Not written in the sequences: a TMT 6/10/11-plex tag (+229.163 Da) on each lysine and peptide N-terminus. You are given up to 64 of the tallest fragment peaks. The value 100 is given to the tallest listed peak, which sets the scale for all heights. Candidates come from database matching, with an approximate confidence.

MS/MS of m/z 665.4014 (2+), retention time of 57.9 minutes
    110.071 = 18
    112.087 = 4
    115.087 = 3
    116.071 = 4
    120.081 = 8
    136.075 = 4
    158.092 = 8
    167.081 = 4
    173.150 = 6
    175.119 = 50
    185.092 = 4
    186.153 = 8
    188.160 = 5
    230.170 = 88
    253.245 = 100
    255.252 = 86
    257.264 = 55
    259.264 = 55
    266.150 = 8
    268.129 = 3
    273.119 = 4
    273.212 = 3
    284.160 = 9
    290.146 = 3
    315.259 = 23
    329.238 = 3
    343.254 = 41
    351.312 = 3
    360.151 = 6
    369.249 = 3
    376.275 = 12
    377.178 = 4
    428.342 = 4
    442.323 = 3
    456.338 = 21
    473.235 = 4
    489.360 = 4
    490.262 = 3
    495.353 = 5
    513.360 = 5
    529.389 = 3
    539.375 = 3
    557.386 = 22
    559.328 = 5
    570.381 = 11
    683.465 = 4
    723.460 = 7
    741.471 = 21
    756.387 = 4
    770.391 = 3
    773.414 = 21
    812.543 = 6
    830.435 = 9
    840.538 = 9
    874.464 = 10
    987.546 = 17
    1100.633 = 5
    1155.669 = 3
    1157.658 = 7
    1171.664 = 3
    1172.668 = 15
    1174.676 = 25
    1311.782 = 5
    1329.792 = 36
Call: LITPSVLSDR
Reliability: 0.99
Modifications: only the fixed ones; Precursor mass error: +1.2 ppm; Share of listed intensity explained: 47%; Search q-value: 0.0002; Observed mass: 1328.788 Da
Fragment ions: {"y1": 175.119, "y2": 290.146, "y3": 377.178, "y4": 490.262, "y7": 773.414, "y8": 874.464, "y9": 987.546, "b1": 343.254, "b2": 456.338, "b3": 557.386, "b5": 741.471, "b6": 840.538, "y1-NH3": 158.092, "y2-NH3": 273.119, "y3-NH3": 360.151, "y4-NH3": 473.235, "y7-NH3": 756.387, "b3-H2O": 539.375, "b5-H2O": 723.460, "a1": 315.259, "a2": 428.342, "a3": 529.389, "a6": 812.543, "prec": 1329.792, "internal-PSV-H2O": 266.150, "internal-PSV": 284.160, "R-NH3 immonium": 112.087, "whole tag": 230.170}

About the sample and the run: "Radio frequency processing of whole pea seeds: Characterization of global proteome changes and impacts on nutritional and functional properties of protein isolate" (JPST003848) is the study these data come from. The sample originates from Lathyrus oleraceus subsp. oleraceus. Conditions of this sample: material: seed protein isolate. Proteins were proteolysed with trypsin. The spectra were recorded on Q Exactive.